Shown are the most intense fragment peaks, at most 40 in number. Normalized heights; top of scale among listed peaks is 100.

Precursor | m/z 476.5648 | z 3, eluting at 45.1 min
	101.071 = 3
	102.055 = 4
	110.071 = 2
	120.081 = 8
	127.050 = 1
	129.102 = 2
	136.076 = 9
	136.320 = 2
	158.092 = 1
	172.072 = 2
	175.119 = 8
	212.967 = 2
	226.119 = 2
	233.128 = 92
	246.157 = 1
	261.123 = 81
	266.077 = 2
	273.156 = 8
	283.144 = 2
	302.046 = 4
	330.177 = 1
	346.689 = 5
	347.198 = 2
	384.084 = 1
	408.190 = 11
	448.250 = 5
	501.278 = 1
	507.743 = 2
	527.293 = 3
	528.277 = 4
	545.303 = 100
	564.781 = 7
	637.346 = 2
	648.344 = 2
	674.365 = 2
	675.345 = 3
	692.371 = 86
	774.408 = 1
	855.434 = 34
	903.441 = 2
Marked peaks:
| m/z | ion |
|---|---|
| 175.119 | y1 +R |
| 637.346 | y4 +YWL |
| 774.408 | y5 +H |
| 903.441 | y6 +E |
| 564.781 | y8(2+) +PQ |
| 172.072 | b2 +NG |
| 158.092 | y1-17 |
| 507.743 | y7-17(2+) |
| 101.071 | imm. Q |
| 102.055 | imm. E |
| 110.071 | imm. H |
| 136.076 | imm. Y |
Putative peptide: NGQPQEHYWLR - 0.90
Modified residues: none
Chemical formula: C64H90N20O18
Precursor mass error: -1.1 ppm
Explained intensity: 8%
Bonds covered: 6 of 10
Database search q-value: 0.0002
From protein: Aminopeptidase N (ANPEP, P79098)
Measured neutral mass: 1426.673 Da

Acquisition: Species: Bos taurus. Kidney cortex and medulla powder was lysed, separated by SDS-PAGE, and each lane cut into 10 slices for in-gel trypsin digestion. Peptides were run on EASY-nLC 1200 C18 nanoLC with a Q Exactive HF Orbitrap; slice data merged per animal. Recorded for this sample: strain: German Holstein; material: kidney cortex and medulla; medium: total mixed ration, 15% crude protein. The digesting enzyme was trypsin. Note that the instrument was Q Exactive HF.